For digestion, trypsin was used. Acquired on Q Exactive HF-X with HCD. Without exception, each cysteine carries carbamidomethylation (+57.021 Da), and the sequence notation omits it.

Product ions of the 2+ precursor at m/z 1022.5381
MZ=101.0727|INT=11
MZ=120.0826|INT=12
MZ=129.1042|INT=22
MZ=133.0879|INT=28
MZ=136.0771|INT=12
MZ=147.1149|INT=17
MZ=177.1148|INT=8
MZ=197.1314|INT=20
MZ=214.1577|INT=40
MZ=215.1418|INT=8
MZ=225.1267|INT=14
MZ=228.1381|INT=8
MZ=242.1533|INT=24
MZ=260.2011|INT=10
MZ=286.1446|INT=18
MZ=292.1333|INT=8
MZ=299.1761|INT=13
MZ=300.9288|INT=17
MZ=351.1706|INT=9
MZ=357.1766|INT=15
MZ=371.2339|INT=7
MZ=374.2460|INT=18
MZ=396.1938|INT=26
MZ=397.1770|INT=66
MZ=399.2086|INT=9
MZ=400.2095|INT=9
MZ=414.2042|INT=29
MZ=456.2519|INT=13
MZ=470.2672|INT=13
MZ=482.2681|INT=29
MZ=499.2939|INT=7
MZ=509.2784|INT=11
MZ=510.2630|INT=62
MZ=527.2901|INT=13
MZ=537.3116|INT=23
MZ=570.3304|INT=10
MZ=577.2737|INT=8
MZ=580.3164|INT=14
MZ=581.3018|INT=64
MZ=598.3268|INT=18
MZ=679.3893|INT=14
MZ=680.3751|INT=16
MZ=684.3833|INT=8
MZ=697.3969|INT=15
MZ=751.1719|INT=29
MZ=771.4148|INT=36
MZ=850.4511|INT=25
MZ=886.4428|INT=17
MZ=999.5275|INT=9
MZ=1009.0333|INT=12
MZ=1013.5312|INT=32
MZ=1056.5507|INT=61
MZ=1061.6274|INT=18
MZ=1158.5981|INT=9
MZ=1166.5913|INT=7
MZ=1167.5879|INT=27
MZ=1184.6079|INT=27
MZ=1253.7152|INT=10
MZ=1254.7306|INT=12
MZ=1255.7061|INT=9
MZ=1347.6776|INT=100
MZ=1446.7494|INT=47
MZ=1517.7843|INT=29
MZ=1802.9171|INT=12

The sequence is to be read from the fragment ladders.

The precursor ion at m/z 1022.5381 carries charge 2+, so its neutral mass is 2043.062 Da.

y series, reading in from the C-terminus, initial value water plus a proton (19.018):
y1 147.1149: +128.0971 = K
y2 260.2011: +113.0862 = L/I
y3 374.2460: +114.0449 = N
y4 537.3116: +163.0656 = Y
y5 684.3833: +147.0717 = F
y6 771.4148: +87.0315 = S
y7 886.4428: +115.0280 = D
y8 999.5275: +113.0847 = L/I
y9 1056.5507: +57.0232 = G
y10 1184.6079: +128.0572 = Q
y11 1347.6776: +163.0697 = Y
y12 1446.7494: +99.0718 = V
y13 1517.7843: +71.0349 = A
y? 1802.9171: +285.1328 = tentatively E + R, or V + W, order unknown
The last y ion falls 241.15 short of MH+, which corresponds to tentatively L/I + Q, order unknown

Start at 1.007 (a proton) and follow the b series from the N-terminus:
b2 242.1533: +241.1460 = tentatively L/I + Q, order unknown
b3 299.1761: +57.0228 = G
b4 414.2042: +115.0281 = D
b5 527.2901: +113.0859 = L/I
b6 598.3268: +71.0367 = A
b7 697.3969: +99.0701 = V

Together the steps give <241.1460>GDLAVYQGLDSFYNLK, with each open stretch written as its mass. I and L are not distinguished.

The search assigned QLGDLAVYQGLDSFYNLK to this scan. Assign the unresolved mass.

Gap 241.1460 -> QL (241.143)
The whole peptide comes to 2043.031 Da, against 2043.062 measured.

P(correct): 99%
Peaks accounted for: y11+ = 1347.6776, b4-NH3+ = 397.1770, b6-NH3+ = 581.3018, b5-NH3+ = 510.2630, y9+ = 1056.5507, y12+ = 1446.7494, a2+ = 214.1577, y6+ = 771.4148, precursor-H2O++ = 1013.5312, y13+ = 1517.7843, b4+ = 414.2042, y10-NH3+ = 1167.5879, y10+ = 1184.6079, b4-H2O+ = 396.1938, b2+ = 242.1533, y4+ = 537.3116, y1-H2O+ = 129.1042, LGD internal = 286.1446, b6+ = 598.3268, y3+ = 374.2460, y7+ = 886.4428, y1+ = 147.1149, b7-NH3+ = 680.3751, b7+ = 697.3969, b6-H2O+ = 580.3164, b7-H2O+ = 679.3893, b2-NH3+ = 225.1267, b5+ = 527.2901, b3+ = 299.1761, y16+ = 1802.9171, imm(F) = 120.0826, imm(Y) = 136.0771, b5-H2O+ = 509.2784, a1+ = 101.0727, y2+ = 260.2011, a6+ = 570.3304, y8+ = 999.5275, NL internal = 228.1381, YQ internal = 292.1333, y5+ = 684.3833, a5+ = 499.2939, y10-H2O+ = 1166.5913